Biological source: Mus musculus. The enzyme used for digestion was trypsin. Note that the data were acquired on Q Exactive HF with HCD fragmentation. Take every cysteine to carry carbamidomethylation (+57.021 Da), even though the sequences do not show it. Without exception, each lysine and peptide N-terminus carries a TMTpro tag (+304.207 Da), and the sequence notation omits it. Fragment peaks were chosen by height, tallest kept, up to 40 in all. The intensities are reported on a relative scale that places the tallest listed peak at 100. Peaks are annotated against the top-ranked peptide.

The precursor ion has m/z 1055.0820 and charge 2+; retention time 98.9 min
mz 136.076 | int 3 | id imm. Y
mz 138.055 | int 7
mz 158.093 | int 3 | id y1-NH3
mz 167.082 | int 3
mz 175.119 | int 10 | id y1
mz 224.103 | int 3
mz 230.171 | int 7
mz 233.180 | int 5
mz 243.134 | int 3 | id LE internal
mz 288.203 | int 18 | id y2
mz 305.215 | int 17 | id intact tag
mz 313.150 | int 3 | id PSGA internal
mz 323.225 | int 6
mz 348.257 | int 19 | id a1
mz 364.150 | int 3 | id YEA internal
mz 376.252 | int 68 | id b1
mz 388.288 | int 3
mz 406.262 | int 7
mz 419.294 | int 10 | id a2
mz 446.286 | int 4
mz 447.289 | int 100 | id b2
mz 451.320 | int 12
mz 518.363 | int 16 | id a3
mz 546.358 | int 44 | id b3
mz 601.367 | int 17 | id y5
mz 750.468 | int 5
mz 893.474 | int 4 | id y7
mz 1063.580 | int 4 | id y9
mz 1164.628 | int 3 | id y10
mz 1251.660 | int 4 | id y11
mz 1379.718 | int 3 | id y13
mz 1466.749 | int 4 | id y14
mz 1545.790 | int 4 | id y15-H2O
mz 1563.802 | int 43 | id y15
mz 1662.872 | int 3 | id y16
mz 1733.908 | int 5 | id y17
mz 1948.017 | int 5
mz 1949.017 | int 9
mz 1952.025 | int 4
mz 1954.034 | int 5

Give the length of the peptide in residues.
It has 18 residues.

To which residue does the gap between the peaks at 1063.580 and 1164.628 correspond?
The difference is 101.048, which corresponds to threonine (T), residue mass 101.048.

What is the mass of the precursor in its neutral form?
Taking the proton mass 1.00728 off the m/z and then multiplying by 2 gives 2108.149 Da.

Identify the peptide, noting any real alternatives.
AAVPSGASTGIYEALELR
Chance of being right: 0.99

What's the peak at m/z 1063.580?
Peak at m/z 1063.580, assigned y9: the last 9 residues (GIYEALELR), charge 1+.